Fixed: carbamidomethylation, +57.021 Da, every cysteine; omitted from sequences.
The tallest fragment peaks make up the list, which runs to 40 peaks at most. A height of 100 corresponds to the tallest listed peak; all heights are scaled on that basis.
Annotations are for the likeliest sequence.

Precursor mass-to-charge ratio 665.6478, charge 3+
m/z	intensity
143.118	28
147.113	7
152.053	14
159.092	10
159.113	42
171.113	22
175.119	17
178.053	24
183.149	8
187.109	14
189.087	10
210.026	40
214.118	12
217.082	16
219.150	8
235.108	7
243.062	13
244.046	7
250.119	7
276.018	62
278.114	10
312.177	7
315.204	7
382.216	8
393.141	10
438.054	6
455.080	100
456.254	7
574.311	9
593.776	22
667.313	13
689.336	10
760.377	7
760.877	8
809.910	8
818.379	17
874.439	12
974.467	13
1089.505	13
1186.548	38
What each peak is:
y1 175.119
y2 312.177
y4 574.311
y5 689.336
y6 818.379
y8 974.467
y9 1089.505
y10 1186.548
y10++ 593.776
y11++ 667.313
b2 171.113
a2 143.118
internal NYD 393.141
Candidates: {"AVVNYDFPN[Deamidated]GVEDYVHR": 0.99}
Modifications: deamidation on N9
Formula: C90H127N23O29
Mass error: +2.3 ppm
Share of listed intensity explained: 31%
Bonds covered: 10 of 16
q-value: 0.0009
Order not fixed by the main ion series: A1-V2, V3-D6, G10-V11, Y14-V15

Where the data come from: Origin (species): Arabidopsis thaliana. Digestion: trypsin. Acquisition instrument: Q Exactive.